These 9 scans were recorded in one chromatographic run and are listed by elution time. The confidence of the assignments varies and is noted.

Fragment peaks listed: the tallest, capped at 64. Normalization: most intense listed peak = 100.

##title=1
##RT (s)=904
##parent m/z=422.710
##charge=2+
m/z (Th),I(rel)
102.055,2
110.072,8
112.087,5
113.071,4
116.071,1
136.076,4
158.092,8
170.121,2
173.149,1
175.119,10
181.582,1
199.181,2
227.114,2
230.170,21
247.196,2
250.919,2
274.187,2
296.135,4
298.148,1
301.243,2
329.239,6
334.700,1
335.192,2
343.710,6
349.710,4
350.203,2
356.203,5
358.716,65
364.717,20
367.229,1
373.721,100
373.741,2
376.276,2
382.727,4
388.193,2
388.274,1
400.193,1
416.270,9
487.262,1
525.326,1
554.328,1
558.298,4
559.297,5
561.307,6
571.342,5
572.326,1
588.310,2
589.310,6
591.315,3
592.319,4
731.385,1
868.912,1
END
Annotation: -
Top hit: not identified
Precursor neutral mass: 843.405 Da

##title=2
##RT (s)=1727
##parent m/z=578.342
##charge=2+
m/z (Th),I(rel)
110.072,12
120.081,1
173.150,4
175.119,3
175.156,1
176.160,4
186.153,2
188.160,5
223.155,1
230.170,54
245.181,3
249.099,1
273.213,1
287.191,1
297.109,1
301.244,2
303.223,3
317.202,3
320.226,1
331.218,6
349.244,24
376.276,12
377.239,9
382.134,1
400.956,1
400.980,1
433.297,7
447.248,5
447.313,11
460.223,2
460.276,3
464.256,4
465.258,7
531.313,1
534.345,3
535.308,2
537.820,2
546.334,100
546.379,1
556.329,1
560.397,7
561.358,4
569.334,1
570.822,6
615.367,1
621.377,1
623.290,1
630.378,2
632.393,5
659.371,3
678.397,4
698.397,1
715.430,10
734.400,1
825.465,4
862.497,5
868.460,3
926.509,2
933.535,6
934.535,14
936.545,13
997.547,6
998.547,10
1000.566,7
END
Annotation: -
Top hit: no peptide assigned
Precursor neutral mass: 1154.669 Da

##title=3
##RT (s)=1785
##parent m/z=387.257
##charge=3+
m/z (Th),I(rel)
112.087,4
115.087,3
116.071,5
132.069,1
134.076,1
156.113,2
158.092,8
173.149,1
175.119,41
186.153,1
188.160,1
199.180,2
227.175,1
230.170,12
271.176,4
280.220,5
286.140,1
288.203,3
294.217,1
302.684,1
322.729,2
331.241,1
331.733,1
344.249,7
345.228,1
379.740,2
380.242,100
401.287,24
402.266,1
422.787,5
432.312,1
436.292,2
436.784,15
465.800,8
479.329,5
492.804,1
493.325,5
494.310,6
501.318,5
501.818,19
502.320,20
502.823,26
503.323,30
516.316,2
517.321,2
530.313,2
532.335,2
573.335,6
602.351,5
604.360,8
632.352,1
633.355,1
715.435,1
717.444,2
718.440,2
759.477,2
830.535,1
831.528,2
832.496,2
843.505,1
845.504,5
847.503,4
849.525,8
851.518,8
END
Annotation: -
Top hit: no confident match
Precursor neutral mass: 1158.749 Da

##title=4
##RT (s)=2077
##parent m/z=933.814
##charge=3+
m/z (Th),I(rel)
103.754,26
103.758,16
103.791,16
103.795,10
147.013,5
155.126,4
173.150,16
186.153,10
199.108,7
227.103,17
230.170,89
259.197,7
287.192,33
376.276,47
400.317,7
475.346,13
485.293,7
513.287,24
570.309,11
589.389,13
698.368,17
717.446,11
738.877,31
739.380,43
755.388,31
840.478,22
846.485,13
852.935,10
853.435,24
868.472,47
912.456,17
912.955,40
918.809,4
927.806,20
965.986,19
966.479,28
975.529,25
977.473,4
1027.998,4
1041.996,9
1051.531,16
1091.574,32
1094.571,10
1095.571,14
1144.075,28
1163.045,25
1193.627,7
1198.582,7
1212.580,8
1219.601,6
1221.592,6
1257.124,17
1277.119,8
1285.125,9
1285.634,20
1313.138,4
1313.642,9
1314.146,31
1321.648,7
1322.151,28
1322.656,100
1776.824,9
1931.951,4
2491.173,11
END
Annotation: -
Top hit: not identified
Precursor neutral mass: 2798.420 Da

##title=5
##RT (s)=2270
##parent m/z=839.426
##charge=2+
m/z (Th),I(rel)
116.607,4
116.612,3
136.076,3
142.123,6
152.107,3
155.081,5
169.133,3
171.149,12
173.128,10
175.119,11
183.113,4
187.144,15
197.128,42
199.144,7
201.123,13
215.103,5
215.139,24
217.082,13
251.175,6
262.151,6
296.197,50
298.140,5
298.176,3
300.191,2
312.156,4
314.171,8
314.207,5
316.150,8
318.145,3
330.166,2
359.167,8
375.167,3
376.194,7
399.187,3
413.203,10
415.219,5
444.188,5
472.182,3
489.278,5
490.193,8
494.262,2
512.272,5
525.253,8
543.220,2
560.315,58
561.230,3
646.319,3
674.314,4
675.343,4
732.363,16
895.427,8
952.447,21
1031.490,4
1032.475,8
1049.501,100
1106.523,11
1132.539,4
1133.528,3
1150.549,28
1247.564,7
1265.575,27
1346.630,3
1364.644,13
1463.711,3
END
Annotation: -
Top hit: not identified
Precursor neutral mass: 1676.837 Da

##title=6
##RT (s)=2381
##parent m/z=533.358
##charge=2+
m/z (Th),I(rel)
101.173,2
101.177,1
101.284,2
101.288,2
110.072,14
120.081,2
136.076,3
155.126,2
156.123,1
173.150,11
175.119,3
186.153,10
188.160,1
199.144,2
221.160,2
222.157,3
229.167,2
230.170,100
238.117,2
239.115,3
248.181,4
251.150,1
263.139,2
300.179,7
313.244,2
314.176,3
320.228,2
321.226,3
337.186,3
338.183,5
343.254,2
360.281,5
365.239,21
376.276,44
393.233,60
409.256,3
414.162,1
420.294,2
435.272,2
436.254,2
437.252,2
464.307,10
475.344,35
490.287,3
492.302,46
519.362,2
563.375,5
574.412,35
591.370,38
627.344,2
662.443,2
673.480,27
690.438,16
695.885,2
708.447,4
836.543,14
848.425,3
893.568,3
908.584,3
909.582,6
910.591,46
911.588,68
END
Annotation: -
Top hit: unidentified
Precursor neutral mass: 1064.701 Da

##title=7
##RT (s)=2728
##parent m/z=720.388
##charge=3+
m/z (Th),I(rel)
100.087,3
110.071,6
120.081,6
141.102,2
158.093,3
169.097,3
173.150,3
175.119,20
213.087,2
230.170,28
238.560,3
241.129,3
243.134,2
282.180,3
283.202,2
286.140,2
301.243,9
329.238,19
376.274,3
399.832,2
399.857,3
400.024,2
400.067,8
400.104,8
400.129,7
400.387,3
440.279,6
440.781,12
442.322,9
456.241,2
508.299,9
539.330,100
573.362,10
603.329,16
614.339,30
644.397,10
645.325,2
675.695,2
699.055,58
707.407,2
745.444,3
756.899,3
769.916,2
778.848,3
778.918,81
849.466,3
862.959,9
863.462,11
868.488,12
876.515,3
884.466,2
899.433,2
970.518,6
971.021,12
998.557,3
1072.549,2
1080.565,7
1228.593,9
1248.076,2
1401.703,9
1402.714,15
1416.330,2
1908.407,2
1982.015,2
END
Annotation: -
Top hit: none found
Precursor neutral mass: 2158.142 Da

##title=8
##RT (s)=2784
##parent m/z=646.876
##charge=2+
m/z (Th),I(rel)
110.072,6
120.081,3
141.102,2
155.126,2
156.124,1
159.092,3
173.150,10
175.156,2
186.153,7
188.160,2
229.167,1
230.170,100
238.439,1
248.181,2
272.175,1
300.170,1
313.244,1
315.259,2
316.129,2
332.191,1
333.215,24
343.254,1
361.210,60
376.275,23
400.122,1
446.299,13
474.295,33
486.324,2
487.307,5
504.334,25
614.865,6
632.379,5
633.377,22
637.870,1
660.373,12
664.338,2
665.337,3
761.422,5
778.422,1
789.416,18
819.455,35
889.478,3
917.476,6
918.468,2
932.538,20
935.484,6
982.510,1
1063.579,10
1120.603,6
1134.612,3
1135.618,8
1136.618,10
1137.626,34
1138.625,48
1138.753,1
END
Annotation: -
Top hit: unidentified
Precursor neutral mass: 1291.737 Da

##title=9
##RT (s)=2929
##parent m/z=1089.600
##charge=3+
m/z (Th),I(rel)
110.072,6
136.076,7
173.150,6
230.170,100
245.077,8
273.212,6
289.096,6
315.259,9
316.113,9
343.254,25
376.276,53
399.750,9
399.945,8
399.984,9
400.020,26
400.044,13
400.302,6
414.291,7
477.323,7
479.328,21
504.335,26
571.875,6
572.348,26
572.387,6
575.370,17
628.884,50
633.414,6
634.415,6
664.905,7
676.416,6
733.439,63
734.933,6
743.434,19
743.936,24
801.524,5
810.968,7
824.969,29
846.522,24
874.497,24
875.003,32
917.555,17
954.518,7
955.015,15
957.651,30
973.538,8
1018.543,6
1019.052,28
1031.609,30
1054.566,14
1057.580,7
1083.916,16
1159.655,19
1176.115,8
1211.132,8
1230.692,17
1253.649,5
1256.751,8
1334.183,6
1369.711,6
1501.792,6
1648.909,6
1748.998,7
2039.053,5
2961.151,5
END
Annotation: -
Top hit: unidentified
Precursor neutral mass: 3265.778 Da

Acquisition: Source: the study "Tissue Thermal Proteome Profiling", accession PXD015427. The sample derives from Rattus norvegicus. Proteins were cut into peptides with trypsin. The instrument in this experiment was Q Exactive; ions were fragmented by HCD.